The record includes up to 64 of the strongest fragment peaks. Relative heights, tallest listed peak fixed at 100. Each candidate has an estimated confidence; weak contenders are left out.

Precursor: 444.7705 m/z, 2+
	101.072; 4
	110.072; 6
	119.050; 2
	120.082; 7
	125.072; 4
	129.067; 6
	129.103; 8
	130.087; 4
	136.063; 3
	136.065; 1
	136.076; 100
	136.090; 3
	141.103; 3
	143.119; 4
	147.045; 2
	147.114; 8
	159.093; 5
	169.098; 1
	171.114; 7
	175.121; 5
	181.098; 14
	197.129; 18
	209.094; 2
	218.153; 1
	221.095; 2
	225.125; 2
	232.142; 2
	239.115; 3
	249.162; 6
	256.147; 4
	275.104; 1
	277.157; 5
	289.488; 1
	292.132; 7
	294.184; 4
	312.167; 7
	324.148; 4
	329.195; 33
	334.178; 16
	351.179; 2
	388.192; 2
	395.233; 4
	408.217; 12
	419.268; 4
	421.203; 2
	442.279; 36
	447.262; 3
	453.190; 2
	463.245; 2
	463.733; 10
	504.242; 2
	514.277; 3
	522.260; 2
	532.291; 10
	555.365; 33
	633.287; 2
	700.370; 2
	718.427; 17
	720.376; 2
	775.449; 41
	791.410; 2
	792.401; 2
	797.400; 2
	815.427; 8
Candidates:
#1 LGYLLPGR - 99%
Elemental formula: C42H69N11O10 | Calculated monoisotopic mass: 887.5229 Da | Precursor mass error: +4.0 ppm | Explained intensity: 62% | Backbone bonds with an ion: 7 of 7
What each peak is: 175.121 is y1+ | 232.142 is y2+ | 329.195 is y3+ | 442.279 is y4+ | 555.365 is y5+ | 718.427 is y6+ | 775.449 is y7+ | 171.114 is b2+ | 334.178 is b3+ | 447.262 is b4+ | 312.167 is y3-NH3+ | 143.119 is a2+ | 419.268 is a4+ | 221.095 is GY internal | 249.162 is YL-CO internal | 277.157 is YL internal | 136.076 is immonium Y

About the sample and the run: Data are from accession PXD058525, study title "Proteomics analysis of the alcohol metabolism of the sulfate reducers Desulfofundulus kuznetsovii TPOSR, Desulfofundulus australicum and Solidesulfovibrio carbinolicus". Sample details: material: cells; genotype: wild type; treatment: electron donor: ethanol; dose: 20 mM; medium: sulfate basal medium with cobalt and vitamin B12; time: mid-exponential phase. The enzyme used for digestion was trypsin. Acquisition: HCD on Orbitrap Exploris 480.